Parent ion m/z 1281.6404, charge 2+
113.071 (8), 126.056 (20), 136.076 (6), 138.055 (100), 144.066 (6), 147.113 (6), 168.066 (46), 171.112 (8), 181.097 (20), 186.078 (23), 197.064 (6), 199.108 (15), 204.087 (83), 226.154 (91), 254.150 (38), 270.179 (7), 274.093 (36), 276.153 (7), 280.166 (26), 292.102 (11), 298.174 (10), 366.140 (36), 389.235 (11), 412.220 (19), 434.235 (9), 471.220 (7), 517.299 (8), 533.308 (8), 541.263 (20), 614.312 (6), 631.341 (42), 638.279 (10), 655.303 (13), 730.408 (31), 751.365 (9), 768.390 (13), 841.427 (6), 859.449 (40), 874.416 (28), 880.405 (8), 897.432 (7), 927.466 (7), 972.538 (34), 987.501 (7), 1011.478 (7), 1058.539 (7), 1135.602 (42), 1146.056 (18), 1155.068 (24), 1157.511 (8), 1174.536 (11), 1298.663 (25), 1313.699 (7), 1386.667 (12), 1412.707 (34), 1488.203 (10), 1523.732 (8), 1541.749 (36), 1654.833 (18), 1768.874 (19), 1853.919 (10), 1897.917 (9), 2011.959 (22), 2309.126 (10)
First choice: (+26)-NIPTVNENLENYYLEVNQLEK
Match probability: 0.85
Mods: an acetaldehyde adduct on the N-terminus | Theoretical neutral mass: 2561.2649 Da | Mass error: +0.5 ppm | Cleavages seen: 16 of 20 | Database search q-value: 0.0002 | From protein: Lumican (LUM, P51884) | Taxon: Homo sapiens
Peak identities: a1 113.07, imm Y 136.08, y1 147.11, int(PT-CO) 171.11, int(PT-H2O) 181.10, int(PT) 199.11, a2 226.15, b2 254.15, y2 276.15, int(PTV-H2O) 280.17, int(PTV) 298.17, int(PTVN) 412.22, b4-H2O 434.24, int(NENL) 471.22, y4 517.30, b5-H2O 533.31, int(PTVNE) 541.26, y5-NH3 614.31, y5 631.34, int(PTVNEN) 655.30, y6 730.41, y7 859.45, y8 972.54, y9 1135.60, y19-H2O 2+ 1146.06, y19 2+ 1155.07, y10 1298.66, y11 1412.71, y12-H2O 1523.73, y12 1541.75, y13 1654.83, y14 1768.87, y15 1897.92, y16 2011.96, y19 2309.13

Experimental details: Taxonomy: Homo sapiens. The study tests whether human amniotic fluid glycoproteins bind the macrophage galactose-type C-type lectin (MGL, CLEC10A), a possible immunoregulatory route during pregnancy. Amniotic fluid proteins were isolated by MGL pull-down and by the GalNAc-binding lectins WFL and VVL, and identified by LC-MS/MS. MGL-isolated proteins were also separated by gel into fractions. Sample details: material: amniotic fluid. The proteins underwent trypsin digestion. Data were collected on Orbitrap Exploris 480.